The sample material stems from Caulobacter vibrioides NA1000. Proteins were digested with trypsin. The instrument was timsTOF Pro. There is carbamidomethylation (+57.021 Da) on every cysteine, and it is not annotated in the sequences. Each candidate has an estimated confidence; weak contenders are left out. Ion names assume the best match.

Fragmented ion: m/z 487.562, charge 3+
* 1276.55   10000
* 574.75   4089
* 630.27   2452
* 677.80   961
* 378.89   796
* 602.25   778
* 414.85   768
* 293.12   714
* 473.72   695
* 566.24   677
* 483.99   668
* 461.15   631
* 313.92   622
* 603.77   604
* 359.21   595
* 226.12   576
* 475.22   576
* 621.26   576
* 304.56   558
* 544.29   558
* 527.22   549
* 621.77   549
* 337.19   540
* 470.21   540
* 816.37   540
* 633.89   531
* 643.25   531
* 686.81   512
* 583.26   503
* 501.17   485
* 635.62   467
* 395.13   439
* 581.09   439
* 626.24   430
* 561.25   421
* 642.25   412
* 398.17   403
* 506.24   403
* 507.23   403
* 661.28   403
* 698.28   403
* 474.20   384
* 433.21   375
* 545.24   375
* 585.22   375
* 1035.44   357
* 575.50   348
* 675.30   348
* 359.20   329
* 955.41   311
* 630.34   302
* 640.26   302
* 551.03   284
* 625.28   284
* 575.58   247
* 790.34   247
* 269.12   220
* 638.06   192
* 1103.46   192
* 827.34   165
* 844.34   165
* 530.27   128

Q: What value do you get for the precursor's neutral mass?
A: Subtract 1.00728 from the m/z and multiply the result by 3: 1459.664 Da.

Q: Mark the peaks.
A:
433.21	y3 +EER
561.25	y4 +Q
675.30	y6 +GG
790.34	y7 +D
473.72	y8(2+) +R
574.75	y10(2+) +SD
1276.55	y11 +Q
566.24	y10-17(2+)
630.27	y11-17(2+)
686.81	y12-17(2+)
506.24	b10-17(2+)
474.20	int(SDRD)

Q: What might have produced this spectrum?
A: ALQSDRDGGQEER
Reliability: very strong

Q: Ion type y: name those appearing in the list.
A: y3, y4, y6, y7, y8, y10 and y11.

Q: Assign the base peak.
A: The identity of the m/z 1276.55 peak is y11: the last 11 residues (QSDRDGGQEER), charge 1+.

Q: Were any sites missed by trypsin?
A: 1 altogether: after R6.

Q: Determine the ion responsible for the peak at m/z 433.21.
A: m/z 433.21 represents y3, namely the last 3 residues (EER), charge 1+.